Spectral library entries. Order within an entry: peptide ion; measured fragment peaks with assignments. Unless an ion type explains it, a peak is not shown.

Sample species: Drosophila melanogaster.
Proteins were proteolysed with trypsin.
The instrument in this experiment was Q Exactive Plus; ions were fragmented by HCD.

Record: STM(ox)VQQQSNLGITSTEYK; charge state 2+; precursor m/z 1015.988
147.113,11 "y_1"
219.116,11 "int(M(ox)V-28)"
247.111,15 "int(M(ox)V)"
257.124,7 "int(QQ)"
310.176,35 "y_2"
318.112,22 "b_3-18"
336.122,82 "b_3"
375.168,21 "int(M(ox)VQ)"
407.196,14 "a_4"
417.181,11 "b_4-18"
421.207,10 "y_3-18"
435.191,55 "b_4"
439.219,16 "y_3"
540.268,18 "y_4"
563.251,38 "b_5"
627.300,46 "y_5"
691.307,25 "b_6"
728.346,91 "y_6"
798.898,8 "y_14^2"
819.367,13 "b_7"
841.433,19 "y_7"
898.451,100 "y_8"
1007.483,18 "parent-17^2"
1011.533,35 "y_9"
1125.580,33 "y_10"
1133.526,19 "b_10"
1212.612,83 "y_11"
1303.628,9 "b_12"
1323.645,21 "y_12-17"
1340.671,48 "y_12"
1451.704,37 "y_13-17"
1468.732,59 "y_13"
1579.762,32 "y_14-17"
1596.792,49 "y_14"
1695.855,29 "y_15"
P(correct): 0.99